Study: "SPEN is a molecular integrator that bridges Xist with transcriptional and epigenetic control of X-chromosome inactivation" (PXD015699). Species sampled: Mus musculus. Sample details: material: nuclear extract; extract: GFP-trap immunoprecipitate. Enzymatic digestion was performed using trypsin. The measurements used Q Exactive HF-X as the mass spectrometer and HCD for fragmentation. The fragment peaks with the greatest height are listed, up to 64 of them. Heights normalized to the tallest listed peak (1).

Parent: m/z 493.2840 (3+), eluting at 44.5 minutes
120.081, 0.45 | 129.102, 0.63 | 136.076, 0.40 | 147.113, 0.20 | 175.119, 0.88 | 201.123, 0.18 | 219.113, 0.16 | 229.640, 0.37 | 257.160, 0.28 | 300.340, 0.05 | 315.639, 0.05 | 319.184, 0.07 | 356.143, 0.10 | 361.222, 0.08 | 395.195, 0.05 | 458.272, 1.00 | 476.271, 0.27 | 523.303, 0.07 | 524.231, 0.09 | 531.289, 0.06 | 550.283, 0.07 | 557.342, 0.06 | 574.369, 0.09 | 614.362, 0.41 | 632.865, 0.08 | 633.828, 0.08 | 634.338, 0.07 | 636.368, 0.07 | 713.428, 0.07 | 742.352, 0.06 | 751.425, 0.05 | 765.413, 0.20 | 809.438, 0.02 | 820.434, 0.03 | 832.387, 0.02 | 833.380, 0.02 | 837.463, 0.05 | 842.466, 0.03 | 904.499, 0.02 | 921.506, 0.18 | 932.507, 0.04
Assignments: 458.272 (y(4)); 175.119 (y(1)); 614.362 (y(6)); 229.640 (y(4)++); 765.413 (b(7)); 921.506 (b(9)); 356.143 (internal PEE); 524.231 (internal PAPEE); 361.222 (y(3)); 636.368 (b(6)); 713.428 (y(7)); 557.342 (y(5)); 395.195 (internal PAPE); 842.466 (y(8))
Peptide: KLPAPEEVGVPVSR [99%]
Intensity explained: 50%
Protein match: Ubiquitin carboxyl-terminal hydrolase 36 (Usp36, B1AQJ2)
Taxon: Mus musculus
Neutral mass: 1476.830 Da
Order not shown by the fragments: K1-E6, V12-S13